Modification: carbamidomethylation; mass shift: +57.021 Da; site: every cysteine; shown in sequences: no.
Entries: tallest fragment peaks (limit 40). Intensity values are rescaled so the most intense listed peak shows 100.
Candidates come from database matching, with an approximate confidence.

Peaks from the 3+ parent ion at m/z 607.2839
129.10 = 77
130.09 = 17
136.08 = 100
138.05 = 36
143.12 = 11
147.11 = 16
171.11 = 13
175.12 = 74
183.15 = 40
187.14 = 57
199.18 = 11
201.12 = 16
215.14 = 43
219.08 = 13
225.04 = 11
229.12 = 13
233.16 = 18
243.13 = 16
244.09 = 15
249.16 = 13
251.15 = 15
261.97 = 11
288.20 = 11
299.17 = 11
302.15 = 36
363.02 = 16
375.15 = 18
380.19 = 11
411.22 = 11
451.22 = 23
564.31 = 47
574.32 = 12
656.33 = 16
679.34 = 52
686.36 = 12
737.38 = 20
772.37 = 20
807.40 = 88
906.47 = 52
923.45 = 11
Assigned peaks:
| m/z | ion |
|---|---|
| 175.12 | y1 |
| 451.22 | y3 |
| 564.31 | y4 |
| 679.34 | y5 |
| 807.40 | y6 |
| 906.47 | y7 |
| 219.08 | b2 |
Top hit: AM(ox)SIM(ox)NSFVQDIFER, confident
Modifications: oxidation on M2 and oxidation on M5
Elemental formula: C78H122N20O26S2
Matched intensity: 32%
Bond coverage: 7 of 14
From protein: Histone H2B (TRIADDRAFT_27729, B3S2I2)
Residues whose order the peaks leave open: A1-M2, S3-F8, F13-E14

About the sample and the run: Sample source (organism): Trichoplax sp. H2. Recorded for this sample: material: whole animals. Enzyme used for proteolysis: trypsin. Instrument: Q Exactive (fragmentation by HCD).